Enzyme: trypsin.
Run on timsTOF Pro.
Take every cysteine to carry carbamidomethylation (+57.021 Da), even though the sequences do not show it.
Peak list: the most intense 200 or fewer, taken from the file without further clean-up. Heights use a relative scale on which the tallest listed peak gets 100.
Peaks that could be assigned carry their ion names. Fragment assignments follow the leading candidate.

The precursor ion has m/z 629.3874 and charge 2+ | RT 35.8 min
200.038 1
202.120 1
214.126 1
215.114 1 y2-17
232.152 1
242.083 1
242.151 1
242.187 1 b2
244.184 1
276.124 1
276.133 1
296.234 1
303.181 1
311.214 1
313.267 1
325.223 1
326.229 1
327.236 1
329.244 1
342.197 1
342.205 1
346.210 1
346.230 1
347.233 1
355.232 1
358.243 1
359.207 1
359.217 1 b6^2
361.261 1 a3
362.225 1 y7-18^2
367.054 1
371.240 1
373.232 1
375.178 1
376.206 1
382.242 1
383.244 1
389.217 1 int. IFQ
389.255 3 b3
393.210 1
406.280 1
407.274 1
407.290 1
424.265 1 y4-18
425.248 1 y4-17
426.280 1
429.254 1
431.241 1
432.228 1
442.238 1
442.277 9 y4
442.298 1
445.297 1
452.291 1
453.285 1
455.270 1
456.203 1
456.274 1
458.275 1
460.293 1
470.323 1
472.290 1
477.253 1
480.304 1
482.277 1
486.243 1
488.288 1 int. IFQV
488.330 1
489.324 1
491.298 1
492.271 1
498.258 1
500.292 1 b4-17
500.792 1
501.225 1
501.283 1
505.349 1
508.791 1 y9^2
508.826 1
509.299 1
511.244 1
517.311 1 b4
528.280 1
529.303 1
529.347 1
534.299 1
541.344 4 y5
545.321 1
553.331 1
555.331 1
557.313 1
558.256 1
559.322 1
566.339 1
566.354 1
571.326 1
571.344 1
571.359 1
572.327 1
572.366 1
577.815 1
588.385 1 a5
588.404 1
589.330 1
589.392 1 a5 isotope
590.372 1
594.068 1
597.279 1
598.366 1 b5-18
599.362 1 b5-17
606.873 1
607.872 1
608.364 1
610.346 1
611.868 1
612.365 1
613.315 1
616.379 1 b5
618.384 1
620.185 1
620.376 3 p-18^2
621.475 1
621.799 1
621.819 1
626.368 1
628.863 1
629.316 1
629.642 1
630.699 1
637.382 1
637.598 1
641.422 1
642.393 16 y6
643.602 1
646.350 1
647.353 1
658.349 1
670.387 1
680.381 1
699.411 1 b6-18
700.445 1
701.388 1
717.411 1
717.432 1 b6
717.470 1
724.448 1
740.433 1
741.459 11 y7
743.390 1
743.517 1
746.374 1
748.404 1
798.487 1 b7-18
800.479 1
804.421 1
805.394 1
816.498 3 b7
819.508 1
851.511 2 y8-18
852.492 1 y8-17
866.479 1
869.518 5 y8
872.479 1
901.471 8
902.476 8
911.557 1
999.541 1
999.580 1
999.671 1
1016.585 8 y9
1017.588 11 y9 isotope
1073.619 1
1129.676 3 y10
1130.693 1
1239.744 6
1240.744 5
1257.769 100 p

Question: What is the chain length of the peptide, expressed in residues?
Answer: Residues: 11.

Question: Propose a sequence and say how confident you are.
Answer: KIFQVTVPIGR - 0.99

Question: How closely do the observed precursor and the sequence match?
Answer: Taking 629.3875 as the calculated m/z, the error equals -0.2 ppm.

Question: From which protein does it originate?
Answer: Invasion associated locus B family protein (BruAb2_0649, Q577X4), residues 78 to 88.

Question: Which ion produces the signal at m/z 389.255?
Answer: m/z 389.255 = b3; the first 3 residues (KIF), charge 1+.